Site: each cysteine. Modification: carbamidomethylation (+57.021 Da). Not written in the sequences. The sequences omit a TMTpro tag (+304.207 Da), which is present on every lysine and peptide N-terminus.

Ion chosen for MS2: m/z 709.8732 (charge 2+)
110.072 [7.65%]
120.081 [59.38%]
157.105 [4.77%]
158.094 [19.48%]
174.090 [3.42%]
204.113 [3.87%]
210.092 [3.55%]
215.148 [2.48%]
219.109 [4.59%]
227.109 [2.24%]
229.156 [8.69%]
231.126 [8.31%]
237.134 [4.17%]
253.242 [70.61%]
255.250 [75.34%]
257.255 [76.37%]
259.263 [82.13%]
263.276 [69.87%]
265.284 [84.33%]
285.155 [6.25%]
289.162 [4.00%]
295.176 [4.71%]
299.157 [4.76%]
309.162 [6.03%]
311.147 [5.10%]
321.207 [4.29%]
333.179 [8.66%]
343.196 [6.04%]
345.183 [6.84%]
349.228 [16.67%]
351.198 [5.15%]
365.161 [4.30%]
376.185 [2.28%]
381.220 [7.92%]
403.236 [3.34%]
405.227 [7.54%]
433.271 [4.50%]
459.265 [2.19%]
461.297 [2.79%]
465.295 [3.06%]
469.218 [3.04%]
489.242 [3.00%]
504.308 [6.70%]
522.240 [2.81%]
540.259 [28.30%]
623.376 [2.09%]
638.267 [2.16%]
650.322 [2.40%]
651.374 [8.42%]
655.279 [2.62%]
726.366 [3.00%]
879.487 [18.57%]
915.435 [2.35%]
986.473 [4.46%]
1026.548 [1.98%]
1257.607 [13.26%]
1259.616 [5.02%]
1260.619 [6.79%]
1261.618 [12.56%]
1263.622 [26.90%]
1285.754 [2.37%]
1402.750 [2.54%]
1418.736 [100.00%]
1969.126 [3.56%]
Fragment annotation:
120.081	F immonium
158.094	y1-NH3
433.271	b1
504.308	b2
522.240	y4-H2O
540.259	y4
623.376	a3
651.374	b3
655.279	y5
879.487	b5
915.435	y7
986.473	y8
1026.548	b6
1418.736	prec
Interpretation: QAFIDFMSR
Estimated confidence: 80%
Measured neutral mass: 1417.732 Da

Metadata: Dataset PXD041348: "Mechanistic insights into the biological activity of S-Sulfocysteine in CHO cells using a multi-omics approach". This one is from Cricetulus griseus. Conditions of this sample: run type: fraction series; strain: CHO-K1 GS; material: cells; extract: tryptic peptides, high pH reversed-phase fraction; fraction: fraction 4. Proteins were digested with trypsin. Acquired on timsTOF Pro.